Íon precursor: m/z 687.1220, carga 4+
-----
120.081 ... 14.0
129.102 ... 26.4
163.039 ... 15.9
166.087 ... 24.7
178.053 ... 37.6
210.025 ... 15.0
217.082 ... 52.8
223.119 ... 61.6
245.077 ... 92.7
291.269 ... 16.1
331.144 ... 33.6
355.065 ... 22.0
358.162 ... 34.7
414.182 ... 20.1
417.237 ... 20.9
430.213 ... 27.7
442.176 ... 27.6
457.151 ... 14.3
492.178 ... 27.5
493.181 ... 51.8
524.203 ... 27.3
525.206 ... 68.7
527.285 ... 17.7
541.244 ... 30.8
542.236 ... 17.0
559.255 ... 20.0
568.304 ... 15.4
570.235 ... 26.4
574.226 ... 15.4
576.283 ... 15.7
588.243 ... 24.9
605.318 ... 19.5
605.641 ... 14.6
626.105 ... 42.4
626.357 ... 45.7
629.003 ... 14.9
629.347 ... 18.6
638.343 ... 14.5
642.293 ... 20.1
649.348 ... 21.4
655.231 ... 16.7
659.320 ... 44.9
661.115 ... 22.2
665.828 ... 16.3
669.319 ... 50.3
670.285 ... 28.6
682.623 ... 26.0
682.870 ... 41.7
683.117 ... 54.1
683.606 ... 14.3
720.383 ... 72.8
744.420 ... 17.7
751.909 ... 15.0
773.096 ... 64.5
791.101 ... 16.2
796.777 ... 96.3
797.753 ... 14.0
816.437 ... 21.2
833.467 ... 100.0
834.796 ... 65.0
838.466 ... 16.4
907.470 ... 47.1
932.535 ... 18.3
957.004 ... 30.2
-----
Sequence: DELASTKQKLEKAENQVLAMRKQS - 90%
Modifications: none; Calculated mass: 2744.4491 Da; Precursor error: +3.6 ppm; Intensity explained: 46%; Bonds covered: 9 of 23; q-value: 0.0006; Organism: Homo sapiens; Observed mass: 2744.459 Da; Order not shown by the fragments: D1-E2, S5-L10, K12-Q16, M20-S24
Marked peaks:
-----
120.081 ... 14.0 "?"
129.102 ... 26.4 "?"
163.039 ... 15.9 "?"
166.087 ... 24.7 "?"
178.053 ... 37.6 "?"
210.025 ... 15.0 "?"
217.082 ... 52.8 "a2"
223.119 ... 61.6 "?"
245.077 ... 92.7 "b2"
291.269 ... 16.1 "?"
331.144 ... 33.6 "?"
355.065 ... 22.0 "?"
358.162 ... 34.7 "b3"
414.182 ... 20.1 "?"
417.237 ... 20.9 "y7^2+"
430.213 ... 27.7 "?"
442.176 ... 27.6 "?"
457.151 ... 14.3 "?"
492.178 ... 27.5 "?"
493.181 ... 51.8 "?"
524.203 ... 27.3 "?"
525.206 ... 68.7 "?"
527.285 ... 17.7 "?"
541.244 ... 30.8 "?"
542.236 ... 17.0 "?"
559.255 ... 20.0 "?"
568.304 ... 15.4 "?"
570.235 ... 26.4 "?"
574.226 ... 15.4 "?"
576.283 ... 15.7 "?"
588.243 ... 24.9 "?"
605.318 ... 19.5 "b16^3+"
605.641 ... 14.6 "?"
626.105 ... 42.4 "y22^4+"
626.357 ... 45.7 "y22^4+ 13C"
629.003 ... 14.9 "?"
629.347 ... 18.6 "?"
638.343 ... 14.5 "b17^3+"
642.293 ... 20.1 "?"
649.348 ... 21.4 "y5"
655.231 ... 16.7 "?"
659.320 ... 44.9 "?"
661.115 ... 22.2 "?"
665.828 ... 16.3 "?"
669.319 ... 50.3 "?"
670.285 ... 28.6 "?"
682.623 ... 26.0 "p-H2O^4+"
682.870 ... 41.7 "p-NH3^4+"
683.117 ... 54.1 "p-NH3^4+ 13C"
683.606 ... 14.3 "?"
720.383 ... 72.8 "y6"
744.420 ... 17.7 "?"
751.909 ... 15.0 "y13^2+"
773.096 ... 64.5 "y20^3+"
791.101 ... 16.2 "?"
796.777 ... 96.3 "y21^3+"
797.753 ... 14.0 "?"
816.437 ... 21.2 "y14^2+"
833.467 ... 100.0 "y7"
834.796 ... 65.0 "?"
838.466 ... 16.4 "?"
907.470 ... 47.1 "b16^2+"
932.535 ... 18.3 "y8"
957.004 ... 30.2 "b17^2+"
-----

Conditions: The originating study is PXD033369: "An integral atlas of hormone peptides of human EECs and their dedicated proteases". Sample source (organism): Homo sapiens. Recorded for this sample: genotype: CPE knockout. Digestion enzyme: none used. Acquisition was done on Orbitrap Exploris 480.